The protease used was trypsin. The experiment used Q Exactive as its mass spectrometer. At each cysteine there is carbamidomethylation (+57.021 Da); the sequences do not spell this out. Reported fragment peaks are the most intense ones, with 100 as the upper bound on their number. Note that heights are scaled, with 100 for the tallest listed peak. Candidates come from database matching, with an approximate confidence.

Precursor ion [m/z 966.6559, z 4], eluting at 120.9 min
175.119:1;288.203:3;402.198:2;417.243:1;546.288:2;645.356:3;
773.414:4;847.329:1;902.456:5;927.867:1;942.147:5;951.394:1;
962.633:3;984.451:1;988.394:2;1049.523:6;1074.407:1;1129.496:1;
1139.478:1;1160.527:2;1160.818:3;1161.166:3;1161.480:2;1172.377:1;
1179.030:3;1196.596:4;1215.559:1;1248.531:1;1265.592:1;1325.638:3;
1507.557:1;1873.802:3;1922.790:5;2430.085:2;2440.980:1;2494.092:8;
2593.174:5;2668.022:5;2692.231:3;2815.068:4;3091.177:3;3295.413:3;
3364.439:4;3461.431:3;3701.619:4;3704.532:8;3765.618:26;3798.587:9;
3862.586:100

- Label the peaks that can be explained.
  175.119 [y_1], 288.203 [y_2], 417.243 [y_3], 546.288 [y_4], 645.356 [y_5], 773.414 [y_6], 902.456 [y_7], 1049.523 [y_8], 1196.596 [y_9], 1325.638 [y_10], 1129.496 [y_17++], 1179.030 [y_18++], 2494.092 [y_19], 2593.174 [y_20], 2692.231 [y_21], 3295.413 [y_26], 402.198 [b_4], 1507.557 [b_13], 2668.022 [b_22], 2815.068 [b_23], 3091.177 [b_25], 3364.439 [y_27-H3PO4], 2440.980 [b_21-H3PO4]

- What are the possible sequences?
  SAKDS[Phospho]DDDEEVVHVDRDHFM[Oxidation]DEFFEQVEEIR, probability 95%; else S[Phospho]AKDSDDDEEVVHVDRDHFM[Oxidation]DEFFEQVEEIR, probability 5%

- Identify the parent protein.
  Syntaxin-1B (LOC113119657, A0A6P6RH79, Carassius auratus), residues 10 to 40.

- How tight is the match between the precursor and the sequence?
  Expected m/z 966.6558; deviation +0.1 ppm.

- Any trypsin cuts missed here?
  Missed after K3 and R16; count 2.